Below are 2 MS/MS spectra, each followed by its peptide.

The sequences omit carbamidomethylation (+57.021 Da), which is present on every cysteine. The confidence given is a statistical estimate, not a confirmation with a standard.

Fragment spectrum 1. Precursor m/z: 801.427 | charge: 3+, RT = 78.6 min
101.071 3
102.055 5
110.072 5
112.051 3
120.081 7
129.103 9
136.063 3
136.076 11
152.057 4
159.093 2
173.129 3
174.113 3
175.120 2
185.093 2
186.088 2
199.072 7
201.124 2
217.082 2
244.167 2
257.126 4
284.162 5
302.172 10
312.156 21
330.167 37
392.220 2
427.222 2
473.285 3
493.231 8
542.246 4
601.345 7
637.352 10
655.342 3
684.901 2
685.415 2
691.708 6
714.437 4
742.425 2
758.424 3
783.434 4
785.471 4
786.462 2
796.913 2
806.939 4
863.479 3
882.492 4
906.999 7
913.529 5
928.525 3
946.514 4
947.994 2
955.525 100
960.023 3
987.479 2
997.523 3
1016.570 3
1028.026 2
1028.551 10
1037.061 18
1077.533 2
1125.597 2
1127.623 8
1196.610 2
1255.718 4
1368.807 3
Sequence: [Acetyl]-SSLYPSLEDLKVDQAIQAQVR
Confidence: 99%
Other contenders: none
Peaks accounted for: 175.120: y1+, 473.285: y4+, 601.345: y5+, 714.437: y6+, 785.471: y7+, 913.529: y8+, 1028.551: y9+, 1127.623: y10+, 1255.718: y11+, 1368.807: y12+, 684.901: y12++, 742.425: y13++, 806.939: y14++, 863.479: y15++, 906.999: y16++, 955.525: y17++, 1037.061: y18++, 691.708: y18+++, 217.082: b2+, 330.167: b3+, 493.231: b4+, 946.514: y17-H2O++, 199.072: b2-H2O+, 312.156: b3-H2O+, 102.055: a1+, 302.172: a3+, 173.129: internal-SL-CO, 185.093: internal-PS, 201.124: internal-SL, 427.222: internal-PSLE, 542.246: internal-PSLED, 101.071: immonium Q, 136.076: immonium Y

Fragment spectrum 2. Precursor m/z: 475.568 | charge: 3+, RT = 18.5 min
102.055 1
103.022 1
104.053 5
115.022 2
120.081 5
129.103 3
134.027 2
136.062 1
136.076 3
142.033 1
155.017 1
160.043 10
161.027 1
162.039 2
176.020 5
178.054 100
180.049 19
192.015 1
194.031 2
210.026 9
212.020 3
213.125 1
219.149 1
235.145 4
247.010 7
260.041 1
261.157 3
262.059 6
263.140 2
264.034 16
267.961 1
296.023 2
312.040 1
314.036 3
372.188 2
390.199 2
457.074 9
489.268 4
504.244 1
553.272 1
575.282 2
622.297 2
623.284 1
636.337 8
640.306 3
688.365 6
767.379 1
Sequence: EQKGQSMFVENK
Confidence: 90%
Other contenders: none
Peaks accounted for: 261.157: y2+, 390.199: y3+, 489.268: y4+, 636.337: y5+, 767.379: y6+, 129.103: y1-H2O+, 372.188: y3-H2O+, 553.272: b5-H2O+, 640.306: b6-H2O+, 102.055: a1+, 104.053: immonium M, 120.081: immonium F

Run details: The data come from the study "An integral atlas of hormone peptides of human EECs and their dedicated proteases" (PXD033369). The sample derives from Homo sapiens. Enzyme used for proteolysis: trypsin. The peptides were measured on Orbitrap Exploris 480.